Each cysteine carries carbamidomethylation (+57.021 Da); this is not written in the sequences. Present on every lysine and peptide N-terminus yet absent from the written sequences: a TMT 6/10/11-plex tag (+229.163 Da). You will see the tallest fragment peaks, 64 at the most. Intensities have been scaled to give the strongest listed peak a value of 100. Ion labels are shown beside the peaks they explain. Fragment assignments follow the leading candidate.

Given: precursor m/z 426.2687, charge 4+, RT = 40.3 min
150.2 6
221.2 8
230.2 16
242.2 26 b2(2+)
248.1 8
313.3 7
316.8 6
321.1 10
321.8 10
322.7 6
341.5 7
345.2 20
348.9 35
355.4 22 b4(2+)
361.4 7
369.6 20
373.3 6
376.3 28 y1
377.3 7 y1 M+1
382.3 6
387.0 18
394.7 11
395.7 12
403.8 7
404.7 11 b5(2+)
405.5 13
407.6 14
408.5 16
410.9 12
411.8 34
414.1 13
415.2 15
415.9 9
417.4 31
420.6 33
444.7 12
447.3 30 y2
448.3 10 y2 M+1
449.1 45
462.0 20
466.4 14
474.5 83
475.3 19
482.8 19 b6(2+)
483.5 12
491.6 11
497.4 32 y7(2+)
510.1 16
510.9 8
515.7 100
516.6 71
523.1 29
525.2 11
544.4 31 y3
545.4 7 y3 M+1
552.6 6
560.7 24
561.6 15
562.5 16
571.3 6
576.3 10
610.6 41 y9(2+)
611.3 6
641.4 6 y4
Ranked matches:
1. PRPEVRPPPAK, near certain, 99%
Mods: only the fixed ones
Elemental formula: C72[13C]8H134N20[15N]2O18
Calculated monoisotopic mass: 1701.0456 Da
Error: +0.1 ppm
Share of listed intensity explained: 22%
Cleavages seen: 8 of 10
Protein: Myelin-associated oligodendrocyte basic protein (Mobp, Q9D2P8)
Protein's organism: Mus musculus
Residues the ladder does not order: P1-R2, P3-E4

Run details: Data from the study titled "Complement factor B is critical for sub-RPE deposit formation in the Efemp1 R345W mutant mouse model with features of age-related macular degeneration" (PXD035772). Species of origin: Mus musculus. The protein sample was treated with trypsin for digestion. MS2 spectra: CID, acquired on Orbitrap Fusion Lumos. The fragment scans are low resolution (about ±0.5 m/z).